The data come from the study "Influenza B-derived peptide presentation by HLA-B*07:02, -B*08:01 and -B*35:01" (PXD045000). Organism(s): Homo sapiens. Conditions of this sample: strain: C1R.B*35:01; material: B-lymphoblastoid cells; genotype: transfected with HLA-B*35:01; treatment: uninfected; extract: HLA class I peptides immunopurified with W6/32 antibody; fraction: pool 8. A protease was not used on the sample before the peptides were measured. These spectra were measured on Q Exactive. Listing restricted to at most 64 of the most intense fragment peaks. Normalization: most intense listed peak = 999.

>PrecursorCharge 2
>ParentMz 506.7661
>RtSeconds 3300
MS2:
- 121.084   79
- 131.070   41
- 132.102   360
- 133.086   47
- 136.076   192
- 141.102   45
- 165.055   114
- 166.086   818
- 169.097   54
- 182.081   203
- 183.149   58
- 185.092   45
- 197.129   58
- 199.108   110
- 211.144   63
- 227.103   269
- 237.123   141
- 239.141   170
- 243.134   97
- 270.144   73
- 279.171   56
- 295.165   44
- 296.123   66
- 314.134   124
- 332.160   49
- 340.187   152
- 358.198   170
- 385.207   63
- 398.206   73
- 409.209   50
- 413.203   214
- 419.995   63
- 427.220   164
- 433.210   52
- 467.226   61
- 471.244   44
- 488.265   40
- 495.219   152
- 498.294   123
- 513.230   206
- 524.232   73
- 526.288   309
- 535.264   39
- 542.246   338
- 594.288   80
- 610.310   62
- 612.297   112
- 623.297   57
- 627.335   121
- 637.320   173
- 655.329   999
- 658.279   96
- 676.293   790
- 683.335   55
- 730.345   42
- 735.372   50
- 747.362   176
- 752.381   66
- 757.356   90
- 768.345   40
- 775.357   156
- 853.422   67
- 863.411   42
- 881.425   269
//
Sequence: LPSEVEPEL 98%
Modified residues: none
Elemental formula: C45H73N9O17
Share of listed intensity explained: 43%
Bond coverage: 6 of 8
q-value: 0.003
Protein: Protein Njmu-R1 (C17orf75, Q9HAS0)
Protein positions: 82-90
Organism: Homo sapiens
Stretches of unproven order: L1-P2, S3-E4
Fragment matches:
655.329 → b6
132.102 → y1
542.246 → int PSEVE
526.288 → b5
881.425 → b8
413.203 → int PSEV
637.320 → b6-H2O
358.198 → y3
427.220 → b4
340.187 → y3-H2O
314.134 → int PSE
498.294 → a5
627.335 → a6
243.134 → y2-H2O
752.381 → b7
296.123 → int PSE-H2O
211.144 → b2
183.149 → a2
409.209 → b4-H2O
863.411 → b8-H2O
Further peaks fit a co-eluting peptide: YPATGADVAF [z=2] - y1 166.086, y2 237.123, b3 332.160, b4 433.210, b7 676.293, b8 775.357